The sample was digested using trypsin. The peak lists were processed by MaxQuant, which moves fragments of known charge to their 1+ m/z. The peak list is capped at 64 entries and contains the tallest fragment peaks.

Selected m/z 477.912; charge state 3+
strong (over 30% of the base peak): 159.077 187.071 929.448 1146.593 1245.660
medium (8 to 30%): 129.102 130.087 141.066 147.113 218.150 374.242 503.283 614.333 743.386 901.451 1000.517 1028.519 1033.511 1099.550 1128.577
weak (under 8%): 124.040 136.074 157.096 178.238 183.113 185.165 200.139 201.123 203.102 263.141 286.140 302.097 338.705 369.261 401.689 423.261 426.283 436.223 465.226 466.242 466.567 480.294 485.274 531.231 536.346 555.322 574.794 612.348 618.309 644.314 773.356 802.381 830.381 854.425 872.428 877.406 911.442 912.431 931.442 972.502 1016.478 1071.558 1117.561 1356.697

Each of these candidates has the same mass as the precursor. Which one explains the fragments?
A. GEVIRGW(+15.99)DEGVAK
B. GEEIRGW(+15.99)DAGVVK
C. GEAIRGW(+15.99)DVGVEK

A = GEVIRGW(+15.99)DEGVAK. Match counts for b and y ions: 15 for A, 3 for B and 3 for C.

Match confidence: high
Matched peaks:
1245.660 → y11
1146.593 → y10
929.448 → b8
159.077 → a2
187.071 → b2
218.150 → y2
147.113 → y1
129.102 → y1-18
1033.511 → y9
130.087 → y1-17
374.242 → y4
503.283 → y5
901.451 → a8
1128.577 → y10-18
614.333 → y11-18(2+)
618.309 → y6
1356.697 → y12-18
286.140 → b3
200.139 → y2-18
201.123 → y2-17
369.261 → VIR internal
877.406 → y8
802.381 → y7-18
531.231 → RGW(+15.99)D internal
401.689 → y7-18(2+)
426.283 → VIRG internal
465.226 → b8(2+)
555.322 → b5
1016.478 → y9-17
911.442 → b8-18
485.274 → y5-18
302.097 → DEG internal
912.431 → b8-17
157.096 → GV internal
612.348 → b6